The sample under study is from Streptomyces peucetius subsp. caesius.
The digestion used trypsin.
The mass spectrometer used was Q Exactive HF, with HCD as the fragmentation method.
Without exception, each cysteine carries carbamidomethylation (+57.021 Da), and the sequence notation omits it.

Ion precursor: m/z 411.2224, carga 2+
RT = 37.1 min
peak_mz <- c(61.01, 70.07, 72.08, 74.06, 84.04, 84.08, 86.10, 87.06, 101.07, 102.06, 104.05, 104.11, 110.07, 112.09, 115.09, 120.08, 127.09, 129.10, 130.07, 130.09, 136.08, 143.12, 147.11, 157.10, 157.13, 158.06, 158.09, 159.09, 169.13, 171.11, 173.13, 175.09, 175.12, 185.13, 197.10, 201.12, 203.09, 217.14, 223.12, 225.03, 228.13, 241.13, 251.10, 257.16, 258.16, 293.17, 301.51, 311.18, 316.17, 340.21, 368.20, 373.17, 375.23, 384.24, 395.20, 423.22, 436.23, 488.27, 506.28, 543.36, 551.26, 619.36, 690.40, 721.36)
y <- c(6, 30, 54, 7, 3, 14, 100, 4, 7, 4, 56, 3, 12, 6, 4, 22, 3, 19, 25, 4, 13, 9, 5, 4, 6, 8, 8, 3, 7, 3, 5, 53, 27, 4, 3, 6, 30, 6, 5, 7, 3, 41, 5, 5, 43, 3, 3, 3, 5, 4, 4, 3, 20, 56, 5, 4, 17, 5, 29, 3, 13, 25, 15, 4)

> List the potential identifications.
MALMTVR (very high, 99%)

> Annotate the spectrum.
72.08: imm(V), 74.06: imm(T), 86.10: imm(L/I), 104.05: imm(M), 112.09: imm(R-NH3), 157.13: internal AL-CO, 158.09: y1-NH3, 173.13: internal TV-CO, 175.09: a2, 175.12: y1, 185.13: internal AL, 201.12: internal TV, 203.09: b2, 257.16: y2-NH3, 316.17: b3, 375.23: y3, 488.27: y4-H2O, 506.28: y4, 619.36: y5, 690.40: y6

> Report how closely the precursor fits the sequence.
Calc. m/z 411.2222, error +0.4 ppm.

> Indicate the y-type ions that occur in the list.
y1, y3, y4, y5 and y6.

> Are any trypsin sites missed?
There are none.

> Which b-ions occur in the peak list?
b2 and b3.